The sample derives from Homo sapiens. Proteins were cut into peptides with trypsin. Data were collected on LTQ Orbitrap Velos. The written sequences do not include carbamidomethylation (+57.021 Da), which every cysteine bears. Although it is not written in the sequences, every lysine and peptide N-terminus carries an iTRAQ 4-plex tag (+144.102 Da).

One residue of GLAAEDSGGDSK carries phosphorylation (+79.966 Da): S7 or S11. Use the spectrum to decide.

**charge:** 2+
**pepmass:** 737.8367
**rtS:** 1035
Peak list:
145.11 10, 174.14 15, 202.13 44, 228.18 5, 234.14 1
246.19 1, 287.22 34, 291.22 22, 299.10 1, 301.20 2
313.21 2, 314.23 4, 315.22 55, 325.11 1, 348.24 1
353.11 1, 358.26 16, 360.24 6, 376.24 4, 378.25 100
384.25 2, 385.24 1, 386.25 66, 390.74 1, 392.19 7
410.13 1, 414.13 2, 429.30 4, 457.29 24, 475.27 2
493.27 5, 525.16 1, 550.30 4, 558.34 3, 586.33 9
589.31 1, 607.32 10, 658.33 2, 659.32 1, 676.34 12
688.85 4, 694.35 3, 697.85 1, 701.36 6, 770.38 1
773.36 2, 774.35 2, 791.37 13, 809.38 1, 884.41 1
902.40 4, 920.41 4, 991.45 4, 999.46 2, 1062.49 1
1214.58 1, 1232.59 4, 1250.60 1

ion(s): y2 at 378.25, y3 at 493.27 and y5 at 607.32 | fits: S7 | does not fit: S11. Site assignment: S7 (GLAAEDS[Phospho]GGDSK).

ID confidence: 0.99
Peak annotations: whole tag 145.11, a1 174.14, b1 202.13, a2 287.22, y1 291.22, b2 315.22, a3 358.26, y2-H2O 360.24, y2 378.25, b3 386.25, a4 429.30, b4 457.29, y3-H2O 475.27, y3 493.27, y4 550.30, a5 558.34, b5 586.33, y5-H2O 589.31, y5 607.32, y6-H3PO4 676.34, parent-H3PO4++ 688.85, b6 701.36, b7-H3PO4 770.38, y7-H3PO4 791.37, y8-H3PO4 920.41, y9-H3PO4 991.45, b10-H3PO4 999.46, y10-H3PO4 1062.49